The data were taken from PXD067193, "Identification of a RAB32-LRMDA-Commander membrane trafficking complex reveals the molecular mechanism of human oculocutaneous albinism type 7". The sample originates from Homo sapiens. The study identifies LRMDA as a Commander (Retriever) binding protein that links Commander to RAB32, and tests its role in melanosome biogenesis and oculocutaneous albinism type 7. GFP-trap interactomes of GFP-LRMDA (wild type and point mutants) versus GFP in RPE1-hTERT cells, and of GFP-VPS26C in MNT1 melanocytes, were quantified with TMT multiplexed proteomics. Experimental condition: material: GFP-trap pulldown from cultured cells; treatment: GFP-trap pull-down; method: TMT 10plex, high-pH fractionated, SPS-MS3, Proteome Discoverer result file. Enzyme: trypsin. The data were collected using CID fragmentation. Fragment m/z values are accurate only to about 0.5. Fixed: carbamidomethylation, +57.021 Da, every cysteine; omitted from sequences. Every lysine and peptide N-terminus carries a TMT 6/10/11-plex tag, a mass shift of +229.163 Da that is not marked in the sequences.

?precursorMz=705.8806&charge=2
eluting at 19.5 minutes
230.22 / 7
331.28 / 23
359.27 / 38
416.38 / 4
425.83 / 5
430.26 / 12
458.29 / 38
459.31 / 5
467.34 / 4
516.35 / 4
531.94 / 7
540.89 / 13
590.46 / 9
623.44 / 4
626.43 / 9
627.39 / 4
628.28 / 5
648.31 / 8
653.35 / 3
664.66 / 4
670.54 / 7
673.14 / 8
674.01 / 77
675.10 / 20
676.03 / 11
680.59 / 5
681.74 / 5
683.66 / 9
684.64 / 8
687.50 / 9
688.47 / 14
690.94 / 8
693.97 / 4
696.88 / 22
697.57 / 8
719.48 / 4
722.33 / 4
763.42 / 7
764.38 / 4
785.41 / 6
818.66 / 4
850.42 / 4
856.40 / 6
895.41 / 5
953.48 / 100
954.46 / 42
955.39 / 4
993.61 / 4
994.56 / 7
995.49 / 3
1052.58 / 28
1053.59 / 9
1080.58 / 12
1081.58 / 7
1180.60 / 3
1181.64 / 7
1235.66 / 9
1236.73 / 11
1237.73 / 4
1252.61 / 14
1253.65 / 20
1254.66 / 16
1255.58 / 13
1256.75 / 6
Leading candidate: EVPAHSTEVGR (secure)
Modifications: only the fixed ones
Molecular formula: C57[13C]4H100N17[15N]O20
Monoisotopic mass: 1409.7466 Da
Backbone bonds with an ion: 9 of 10
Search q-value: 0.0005
Taxon: Homo sapiens
Measured neutral mass: 1409.747 Da
Order not shown by the fragments: T7-E8
Explained peaks: 648.31 [y6+] | 785.41 [y7+] | 856.40 [y8+] | 953.48 [y9+] | 1052.58 [y10+] | 359.27 [b1+] | 458.29 [b2+] | 626.43 [b4+] | 763.42 [b5+] | 850.42 [b6+] | 1080.58 [b8+] | 540.89 [b8++] | 590.46 [b9++] | 1236.73 [b10+] | 430.26 [a2+] | 331.28 [y3+ or a1+] | 696.88 [precursor-H2O++] | 459.31 [b2+ isotope] | 627.39 [b4+ isotope] | 764.38 [b5+ isotope] | 954.46 [y9+ isotope] | 1053.59 [y10+ isotope] | 1081.58 [b8+ isotope] | 1237.73 [b10+ isotope]